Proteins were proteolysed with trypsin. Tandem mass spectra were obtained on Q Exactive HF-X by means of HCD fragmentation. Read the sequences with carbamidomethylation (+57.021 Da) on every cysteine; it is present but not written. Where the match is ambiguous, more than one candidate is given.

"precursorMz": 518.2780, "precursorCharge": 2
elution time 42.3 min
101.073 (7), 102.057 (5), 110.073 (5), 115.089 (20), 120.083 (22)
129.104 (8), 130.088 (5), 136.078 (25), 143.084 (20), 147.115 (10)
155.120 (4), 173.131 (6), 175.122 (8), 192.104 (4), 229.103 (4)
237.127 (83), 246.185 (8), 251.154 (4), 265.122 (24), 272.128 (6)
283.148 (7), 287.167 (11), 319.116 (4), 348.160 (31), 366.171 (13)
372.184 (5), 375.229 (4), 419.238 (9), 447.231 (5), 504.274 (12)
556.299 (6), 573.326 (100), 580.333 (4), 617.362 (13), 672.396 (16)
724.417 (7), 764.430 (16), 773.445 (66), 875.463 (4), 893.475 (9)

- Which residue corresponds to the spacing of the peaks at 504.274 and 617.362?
  Spacing 113.088 -> leucine or isoleucine (L/I), residue mass 113.084.

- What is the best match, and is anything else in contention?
  AAQ[Deamidated]FIEEVK (secure)

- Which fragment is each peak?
  - AQ[Deamidated]F internal, 348.160
- F immonium, 120.083
- a(2), 115.089
- b(2), 143.084
- y(6), 764.430
- y(5), 617.362
- y(4), 504.274
- y(1), 147.115
- y(7), 893.475
- y(1)-H2O, 129.104
- y(2), 246.185
- b(3), 272.128
- E immonium, 102.057
- y(1)-NH3, 130.088
- IEE internal, 372.184
- y(7)-H2O, 875.463
- y(3), 375.229